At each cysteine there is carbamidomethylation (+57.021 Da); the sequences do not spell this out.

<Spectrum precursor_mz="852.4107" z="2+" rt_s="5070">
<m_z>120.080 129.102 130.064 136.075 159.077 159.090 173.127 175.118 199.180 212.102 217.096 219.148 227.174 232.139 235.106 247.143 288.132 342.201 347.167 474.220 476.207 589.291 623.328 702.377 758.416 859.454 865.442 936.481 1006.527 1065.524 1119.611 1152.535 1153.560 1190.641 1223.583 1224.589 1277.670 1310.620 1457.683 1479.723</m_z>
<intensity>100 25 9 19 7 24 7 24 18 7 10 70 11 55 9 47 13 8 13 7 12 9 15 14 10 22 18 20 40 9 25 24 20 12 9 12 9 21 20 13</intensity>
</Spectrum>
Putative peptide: FVFSASEAYLIEDGR
Estimated probability: 99%
Molecular formula: C78H114N18O25
Calculated monoisotopic mass: 1702.8203 Da
Precursor error: -7.9 ppm
Organism: Nitrospira moscoviensis
Precursor neutral mass: 1702.807 Da
What each peak is: 120.080 [imm(F)], 136.075 [imm(Y)], 159.077 [int. SA], 175.118 [y1], 199.180 [int. LI-CO], 217.096 [int. FS-H2O], 219.148 [a2], 227.174 [int. LI], 232.139 [y2], 235.106 [int. FS], 247.143 [b2], 347.167 [y3], 476.207 [y4], 589.291 [y5], 702.377 [y6], 865.442 [y7], 936.481 [y8], 1065.524 [y9], 1152.535 [y10], 1223.583 [y11], 1224.589 [y11 isotope], 1310.620 [y12], 1457.683 [y13]

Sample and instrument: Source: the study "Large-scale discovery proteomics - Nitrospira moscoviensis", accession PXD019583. Sample from Nitrospira moscoviensis. Recorded for this sample: run type: fraction series; strain: M-1; genome: NZ_CP011801.1; material: cells; medium: NOB mineral salts medium with nitrite; setting: membrane bioreactor, steady state; extract: soluble protein fraction, high pH reversed-phase fractionated; fraction: high pH fraction 6. Digested with trypsin. MS/MS acquired on Q Exactive.